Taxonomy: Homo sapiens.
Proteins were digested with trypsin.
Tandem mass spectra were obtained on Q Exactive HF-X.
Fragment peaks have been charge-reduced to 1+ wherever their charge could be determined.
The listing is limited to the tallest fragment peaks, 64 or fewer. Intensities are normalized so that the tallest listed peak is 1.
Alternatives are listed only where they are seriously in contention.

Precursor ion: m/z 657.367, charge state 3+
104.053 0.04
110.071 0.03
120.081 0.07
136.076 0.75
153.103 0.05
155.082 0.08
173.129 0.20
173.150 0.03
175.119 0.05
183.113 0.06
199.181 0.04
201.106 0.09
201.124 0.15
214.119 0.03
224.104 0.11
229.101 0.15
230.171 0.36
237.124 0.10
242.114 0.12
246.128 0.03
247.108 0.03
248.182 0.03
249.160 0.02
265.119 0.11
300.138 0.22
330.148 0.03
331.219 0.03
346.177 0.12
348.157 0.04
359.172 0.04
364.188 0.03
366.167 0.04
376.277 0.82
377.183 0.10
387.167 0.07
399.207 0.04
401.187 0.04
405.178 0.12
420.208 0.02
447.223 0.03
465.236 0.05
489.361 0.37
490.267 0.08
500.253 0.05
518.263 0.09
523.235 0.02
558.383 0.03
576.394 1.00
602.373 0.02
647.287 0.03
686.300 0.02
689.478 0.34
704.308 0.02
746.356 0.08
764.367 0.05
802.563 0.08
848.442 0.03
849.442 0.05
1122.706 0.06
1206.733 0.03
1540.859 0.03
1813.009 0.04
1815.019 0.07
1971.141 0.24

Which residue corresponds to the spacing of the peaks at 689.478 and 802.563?
Taking the difference yields 113.085, in agreement with leucine or isoleucine (L/I), residue mass 113.084.

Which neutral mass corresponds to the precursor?
Neutral mass: 1969.079 Da; formula: (m/z − 1.00728) × 3.

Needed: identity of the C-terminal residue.
Residue: lysine (K).

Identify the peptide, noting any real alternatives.
1. VTYTPMAPGSYLISIK[+229.1629] (confident)

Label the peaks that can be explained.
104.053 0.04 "immonium M"
110.071 0.03 "unknown"
120.081 0.07 "unknown"
136.076 0.75 "immonium Y"
153.103 0.05 "unknown"
155.082 0.08 "int. PG"
173.129 0.20 "a2"
173.150 0.03 "unknown"
175.119 0.05 "unknown"
183.113 0.06 "b2-H2O"
199.181 0.04 "unknown"
201.106 0.09 "int. PM-CO"
201.124 0.15 "b2"
214.119 0.03 "unknown"
224.104 0.11 "int. PGS-H2O"
229.101 0.15 "int. PM"
230.171 0.36 "whole tag"
237.124 0.10 "int. TY-CO"
242.114 0.12 "int. PGS"
246.128 0.03 "unknown"
247.108 0.03 "int. TY-H2O"
248.182 0.03 "unknown"
249.160 0.02 "unknown"
265.119 0.11 "int. TY"
300.138 0.22 "int. PMA"
330.148 0.03 "int. TPM"
331.219 0.03 "unknown"
346.177 0.12 "b3-H2O"
348.157 0.04 "int. TYT-H2O"
359.172 0.04 "unknown"
364.188 0.03 "b3"
366.167 0.04 "int. TYT"
376.277 0.82 "y1"
377.183 0.10 "unknown"
387.167 0.07 "unknown"
399.207 0.04 "unknown"
401.187 0.04 "int. TPMA"
405.178 0.12 "int. PGSY"
420.208 0.02 "unknown"
447.223 0.03 "b4-H2O"
465.236 0.05 "b4"
489.361 0.37 "y2"
490.267 0.08 "unknown"
500.253 0.05 "unknown"
518.263 0.09 "int. PGSYL"
523.235 0.02 "unknown"
558.383 0.03 "y3-H2O"
576.394 1.00 "y3"
602.373 0.02 "unknown"
647.287 0.03 "unknown"
686.300 0.02 "unknown"
689.478 0.34 "y4"
704.308 0.02 "unknown"
746.356 0.08 "b7-H2O"
764.367 0.05 "b7"
802.563 0.08 "y5"
848.442 0.03 "unknown"
849.442 0.05 "unknown"
1122.706 0.06 "unknown"
1206.733 0.03 "y9"
1540.859 0.03 "unknown"
1813.009 0.04 "unknown"
1815.019 0.07 "unknown"
1971.141 0.24 "unknown"

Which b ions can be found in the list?
b2, b3, b4 and b7.

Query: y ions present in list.
y1, y2, y3, y4, y5 and y9.

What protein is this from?
Filamin-A (FLNA, P21333), residues 2485 to 2500.

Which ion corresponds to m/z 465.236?
m/z 465.236, ion b4, the first 4 residues (VTYT), charge 1+.